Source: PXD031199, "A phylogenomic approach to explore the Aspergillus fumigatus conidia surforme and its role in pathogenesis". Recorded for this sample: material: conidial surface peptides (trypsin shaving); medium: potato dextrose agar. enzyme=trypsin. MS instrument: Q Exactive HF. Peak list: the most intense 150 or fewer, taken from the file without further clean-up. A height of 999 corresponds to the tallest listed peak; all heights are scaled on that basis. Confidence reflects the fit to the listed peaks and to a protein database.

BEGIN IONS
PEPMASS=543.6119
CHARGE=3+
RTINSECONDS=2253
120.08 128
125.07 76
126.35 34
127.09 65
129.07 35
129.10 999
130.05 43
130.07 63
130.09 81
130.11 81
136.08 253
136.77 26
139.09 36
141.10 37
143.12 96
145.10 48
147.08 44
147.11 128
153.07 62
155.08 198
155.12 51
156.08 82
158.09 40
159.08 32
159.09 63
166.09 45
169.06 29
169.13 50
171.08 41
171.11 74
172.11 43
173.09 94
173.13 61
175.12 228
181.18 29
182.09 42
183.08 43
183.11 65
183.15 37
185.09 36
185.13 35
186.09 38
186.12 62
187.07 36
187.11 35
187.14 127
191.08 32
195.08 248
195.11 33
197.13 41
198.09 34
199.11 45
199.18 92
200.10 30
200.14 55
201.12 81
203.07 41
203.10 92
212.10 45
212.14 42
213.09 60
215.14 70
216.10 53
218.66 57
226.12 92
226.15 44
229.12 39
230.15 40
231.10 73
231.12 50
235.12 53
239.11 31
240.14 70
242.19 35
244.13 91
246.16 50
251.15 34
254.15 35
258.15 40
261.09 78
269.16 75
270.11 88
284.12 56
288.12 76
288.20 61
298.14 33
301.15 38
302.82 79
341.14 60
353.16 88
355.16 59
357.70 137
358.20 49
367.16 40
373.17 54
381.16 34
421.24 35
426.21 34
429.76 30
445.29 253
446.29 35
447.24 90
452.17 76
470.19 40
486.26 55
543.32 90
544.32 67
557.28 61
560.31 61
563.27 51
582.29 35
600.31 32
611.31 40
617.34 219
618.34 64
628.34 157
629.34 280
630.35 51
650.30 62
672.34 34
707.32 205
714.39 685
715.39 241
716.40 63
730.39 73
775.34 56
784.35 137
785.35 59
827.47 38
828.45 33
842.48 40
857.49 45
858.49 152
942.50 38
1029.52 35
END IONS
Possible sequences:
1) QATEGLSDIPGDAKAR, probability 99%
PTMs: none; Elemental formula: C67H113N21O26; Matched intensity: 28%; Order not shown by the fragments: Q1-A2, E4-L6, A13-K14
Matched peaks:
mz,ion
158.09,y(1)-NH3
172.11,a(2)
175.12,y(1)
182.09,b(2)-H2O
183.08,b(2)-NH3
200.10,b(2)
240.14,internal GLS-H2O
246.16,y(2)
258.15,internal GLS
270.11,internal PGD
284.12,b(3)-NH3
288.12,internal TEG
301.15,b(3)
357.70,y(7)++
358.20,y(7)++ M+1
445.29,y(4)
446.29,y(4) M+1
470.19,b(5)-NH3
560.31,y(5)
582.29,b(6)-H2O
617.34,y(6)
618.34,y(6) M+1
714.39,y(7)
715.39,y(7) M+1
716.40,y(7) M+2
784.35,b(8)-H2O
785.35,b(8)-H2O M+1
827.47,y(8)
942.50,y(9)
1029.52,y(10)